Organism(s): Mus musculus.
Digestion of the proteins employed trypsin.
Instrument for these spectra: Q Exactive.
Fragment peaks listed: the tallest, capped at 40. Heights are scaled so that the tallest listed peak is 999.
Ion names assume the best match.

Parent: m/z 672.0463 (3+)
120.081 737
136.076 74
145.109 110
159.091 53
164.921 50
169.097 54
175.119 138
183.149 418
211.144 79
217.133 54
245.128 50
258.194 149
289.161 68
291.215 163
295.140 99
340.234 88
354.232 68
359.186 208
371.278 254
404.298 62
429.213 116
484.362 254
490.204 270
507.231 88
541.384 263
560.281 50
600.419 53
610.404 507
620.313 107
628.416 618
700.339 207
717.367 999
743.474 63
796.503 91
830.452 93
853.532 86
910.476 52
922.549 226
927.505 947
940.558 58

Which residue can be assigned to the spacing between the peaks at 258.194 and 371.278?
The gap comes to 113.084. The residue that fits is leucine or isoleucine (L/I), residue mass 113.084.

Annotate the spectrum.
175.12 (y1), 289.16 (y2), 507.23 (y3), 620.31 (y4), 717.37 (y5), 359.19 (y5^2), 830.45 (y6), 927.51 (y7), 258.19 (b1), 371.28 (b2), 484.36 (b3), 541.38 (b4), 628.42 (b5), 796.50 (b7), 853.53 (b8), 940.56 (b9), 490.20 (y3-NH3), 700.34 (y5-NH3), 910.48 (y7-NH3), 610.40 (b5-H2O), 922.55 (b9-H2O), 600.42 (a5), 169.10 (int. PA), 183.15 (int. PI-CO), 211.14 (int. PI), 217.13 (int. FP-CO), 245.13 (int. FP), 429.21 (int. PLW[+31.9898]), 120.08 (imm(F)), 159.09 (imm(W)), 145.11 (cleaved tag)

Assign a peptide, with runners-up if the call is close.
[+144.1021]-LLLGSPAGSFPIPLW[+31.9898]NR (prob. 90%)

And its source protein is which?
Zonadhesin (Q99ND0), residues 473 to 489 (shared; other genes: 1).

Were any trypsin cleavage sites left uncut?
No.

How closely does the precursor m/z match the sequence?
Since the calculated m/z is 672.0463, the error works out to +0.1 ppm.

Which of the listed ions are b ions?
b1, b2, b3, b4, b5, b7, b8 and b9.